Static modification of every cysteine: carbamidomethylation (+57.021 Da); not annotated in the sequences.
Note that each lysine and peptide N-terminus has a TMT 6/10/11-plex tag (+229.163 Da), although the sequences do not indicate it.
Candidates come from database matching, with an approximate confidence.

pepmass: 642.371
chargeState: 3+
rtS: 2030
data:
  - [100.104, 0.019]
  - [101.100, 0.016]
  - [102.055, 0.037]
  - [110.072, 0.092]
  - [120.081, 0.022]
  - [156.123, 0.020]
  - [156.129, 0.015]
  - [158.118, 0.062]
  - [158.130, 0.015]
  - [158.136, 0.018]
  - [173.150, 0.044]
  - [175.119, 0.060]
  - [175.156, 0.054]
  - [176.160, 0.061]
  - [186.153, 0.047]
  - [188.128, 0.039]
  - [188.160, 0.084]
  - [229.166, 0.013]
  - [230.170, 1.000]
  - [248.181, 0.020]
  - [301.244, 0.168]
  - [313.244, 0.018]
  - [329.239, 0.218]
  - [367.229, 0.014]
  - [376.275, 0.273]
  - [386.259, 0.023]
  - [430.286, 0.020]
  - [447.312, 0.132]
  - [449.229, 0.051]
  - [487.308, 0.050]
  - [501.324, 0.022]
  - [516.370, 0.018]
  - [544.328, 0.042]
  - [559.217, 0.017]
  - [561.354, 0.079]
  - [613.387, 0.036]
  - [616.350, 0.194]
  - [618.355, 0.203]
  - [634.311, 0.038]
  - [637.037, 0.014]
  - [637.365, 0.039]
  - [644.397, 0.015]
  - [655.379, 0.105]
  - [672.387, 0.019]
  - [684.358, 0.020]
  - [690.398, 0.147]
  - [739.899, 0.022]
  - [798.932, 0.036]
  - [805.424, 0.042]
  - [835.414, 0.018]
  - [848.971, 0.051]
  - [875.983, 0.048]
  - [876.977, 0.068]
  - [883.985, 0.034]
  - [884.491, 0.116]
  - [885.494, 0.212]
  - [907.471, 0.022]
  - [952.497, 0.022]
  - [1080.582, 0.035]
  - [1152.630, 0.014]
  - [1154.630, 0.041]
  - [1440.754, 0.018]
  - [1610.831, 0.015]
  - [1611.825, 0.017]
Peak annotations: y1 = 376.275, y2 = 447.312, y3 = 561.354, y4 = 690.398, y5 = 805.424, y6 = 952.497, y7 2+ = 655.379, y10 2+ = 798.932, b1 = 329.239, b2 = 430.286, b3 = 501.324, b4 = 616.350, b5 2+ = 487.308, b7 2+ = 618.355, b9 2+ = 739.899, y3-NH3 = 544.328, y4-H2O = 672.387, a1 = 301.244, imm(E) = 102.055, imm(F) = 120.081, intact tag = 230.170
Best match: VTADKFDENAK (99%)
Modifications: only the fixed ones | Theoretical neutral mass: 1924.0874 Da | Share of listed intensity explained: 63% | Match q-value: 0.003 | Source protein: Phosphoglycerate kinase 1 (Pgk1, P09411) | Position in protein: 287-297 | Species: Mus musculus | Precursor neutral mass: 1924.091 Da | Stretches of unproven order: none

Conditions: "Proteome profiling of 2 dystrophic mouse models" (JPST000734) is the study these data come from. Taxonomy: Mus musculus. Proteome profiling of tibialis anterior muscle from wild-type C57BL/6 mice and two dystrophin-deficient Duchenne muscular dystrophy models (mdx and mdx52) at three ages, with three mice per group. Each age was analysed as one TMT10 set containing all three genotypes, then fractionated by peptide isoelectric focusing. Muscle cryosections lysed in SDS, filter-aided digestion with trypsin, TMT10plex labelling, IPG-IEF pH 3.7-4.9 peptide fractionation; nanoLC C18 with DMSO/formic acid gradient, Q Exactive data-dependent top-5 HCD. Cleavage enzyme: trypsin. Instrument: Q Exactive, HCD.